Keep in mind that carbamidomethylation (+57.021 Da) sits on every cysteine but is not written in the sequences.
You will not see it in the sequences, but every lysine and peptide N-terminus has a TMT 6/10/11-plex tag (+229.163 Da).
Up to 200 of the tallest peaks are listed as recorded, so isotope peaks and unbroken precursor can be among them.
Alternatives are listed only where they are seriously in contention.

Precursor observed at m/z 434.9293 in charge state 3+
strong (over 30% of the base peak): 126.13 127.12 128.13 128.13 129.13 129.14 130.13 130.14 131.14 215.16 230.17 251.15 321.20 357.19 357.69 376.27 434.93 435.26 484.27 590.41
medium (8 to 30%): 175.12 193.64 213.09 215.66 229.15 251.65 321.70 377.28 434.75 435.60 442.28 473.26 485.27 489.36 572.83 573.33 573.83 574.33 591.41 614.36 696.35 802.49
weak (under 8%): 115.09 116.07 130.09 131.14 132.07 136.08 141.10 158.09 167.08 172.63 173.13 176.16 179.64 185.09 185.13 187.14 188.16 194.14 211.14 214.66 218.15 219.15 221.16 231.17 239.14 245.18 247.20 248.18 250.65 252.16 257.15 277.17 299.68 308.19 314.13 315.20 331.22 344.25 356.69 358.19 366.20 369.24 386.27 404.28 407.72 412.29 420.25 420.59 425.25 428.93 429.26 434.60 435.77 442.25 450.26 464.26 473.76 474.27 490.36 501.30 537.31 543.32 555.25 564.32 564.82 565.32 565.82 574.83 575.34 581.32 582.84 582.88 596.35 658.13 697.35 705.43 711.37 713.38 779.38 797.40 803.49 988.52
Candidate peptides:
  RDPDTLK, confident
Modified residues: only the fixed ones; Chemical formula: C51[13C]8H101N13[15N]2O17; Error: -3.7 ppm; Intensity explained: 72%; Cleavages seen: 6 of 6; Protein's organism: Mus musculus
Fragment matches: reporter ion = 126.13 | reporter ion = 127.12 | reporter ion = 128.13 | reporter ion = 128.13 | reporter ion = 129.13 | reporter ion = 129.14 | reporter ion = 130.13 | reporter ion = 130.14 | reporter ion = 131.14 | reporter ion = 131.14 | DP-CO internal = 185.09 | b1^2 = 193.64 | b1^2+i = 194.14 | DP internal = 213.09 | intact tag = 230.17 | intact tag+i = 231.17 | y2^2 = 245.18 | b2^2 = 251.15 | b2^2+i = 251.65 | b2^2+2i = 252.16 | b3^2 = 299.68 | PDT internal = 314.13 | b4^2 = 357.19 | b4^2+i = 357.69 | b4^2+2i = 358.19 | y1 = 376.27 | y1+i = 377.28 | b1 = 386.27 | b5^2 = 407.72 | precursor-H2O^3 = 428.93 | precursor-H2O^3+i = 429.26 | precursor^3 = 434.93 | precursor^3+i = 435.26 | precursor^3+2i = 435.60 | b6^2 = 464.26 | b2-NH3 = 484.27 | b2-NH3+i = 485.27 | y2 = 489.36 | y2+i = 490.36 | b2 = 501.30 | b3-NH3 = 581.32 | y3 = 590.41 | y3+i = 591.41 | b4-NH3 = 696.35 | b4-NH3+i = 697.35 | y4 = 705.43 | b4 = 713.38 | b5-NH3 = 797.40 | y5 = 802.49 | y5+i = 803.49

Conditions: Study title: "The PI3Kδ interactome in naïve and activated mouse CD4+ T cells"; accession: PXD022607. The specimen is from Mus musculus. Sample details: material: CD4+ T cell blasts; extract: streptavidin affinity purification; mixed: p110δ-AviTag vs control pull-down, unstimulated vs TCR-stimulated. Proteins were proteolysed with trypsin. Which instrument and fragmentation? Q Exactive Plus and HCD.